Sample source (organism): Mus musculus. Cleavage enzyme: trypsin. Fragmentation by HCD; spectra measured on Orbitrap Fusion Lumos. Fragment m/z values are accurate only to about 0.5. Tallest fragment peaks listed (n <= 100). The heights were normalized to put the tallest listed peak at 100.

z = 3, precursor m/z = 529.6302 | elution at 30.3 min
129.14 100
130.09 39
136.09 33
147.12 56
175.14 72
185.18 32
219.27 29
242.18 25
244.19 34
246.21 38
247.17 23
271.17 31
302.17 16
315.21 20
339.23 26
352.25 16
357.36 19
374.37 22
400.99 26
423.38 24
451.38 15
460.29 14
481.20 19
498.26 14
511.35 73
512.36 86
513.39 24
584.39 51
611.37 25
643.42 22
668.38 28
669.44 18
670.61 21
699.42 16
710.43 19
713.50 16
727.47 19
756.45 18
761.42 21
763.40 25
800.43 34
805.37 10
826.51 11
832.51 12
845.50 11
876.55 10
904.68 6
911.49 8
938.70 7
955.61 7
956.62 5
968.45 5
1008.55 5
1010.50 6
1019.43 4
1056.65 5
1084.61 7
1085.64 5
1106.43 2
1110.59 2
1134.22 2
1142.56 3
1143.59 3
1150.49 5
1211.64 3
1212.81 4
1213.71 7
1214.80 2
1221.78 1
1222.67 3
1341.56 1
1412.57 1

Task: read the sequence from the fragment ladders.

The precursor m/z of 529.6302 at charge 3+ translates to a neutral mass of 1585.869 Da.

Here is the y series, read from the C-terminus and starting from water plus a proton (19.018):
y1 147.12: +128.10 = K/Q
y2 246.21: +99.09 = V
y3 374.37: +128.16 = K/Q
y5 584.39: +210.02 = possibly L/I + P
y6 713.50: +129.11 = E
y7 826.51: +113.01 = L/I
y8 955.61: +129.10 = E
y9 1084.61: +129.00 = E
y10 1212.81: +128.20 = K/Q
Step from the last y ion to MH+: 374.07 = an unresolved gap

The b ladder begins at 1.007 (a proton) and is read from the N-terminus:
b ion 761.42: +760.41 = an unresolved gap
b ion 1213.71: +452.29 = an unresolved gap
Last b ion to MH+ minus water: 355.16 = an unresolved gap

Reading, N- to C-terminus: [374.07](K/Q)EELE[210.02](K/Q)V(K/Q) (unresolved stretches are given as masses). Each L may be isoleucine.

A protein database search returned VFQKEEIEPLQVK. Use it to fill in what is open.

374.07 = VFQ (calculated 374.195)
210.02 = PL (calculated 210.137)
Total: 1585.872 Da calculated, 1585.869 Da from the precursor.

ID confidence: confident, 99%
Fragment assignments: 147.12 -> y1 | 246.21 -> y2 | 374.37 -> y3 | 244.19 -> y4++ | 584.39 -> y5 | 713.50 -> y6 | 357.36 -> y6++ | 826.51 -> y7 | 955.61 -> y8 | 1084.61 -> y9 | 1212.81 -> y10 | 761.42 -> b6 | 1213.71 -> b10 | 129.14 -> y1-H2O | 219.27 -> a2 | 956.62 -> y8 13C | 1085.64 -> y9 13C | 1214.80 -> b10 13C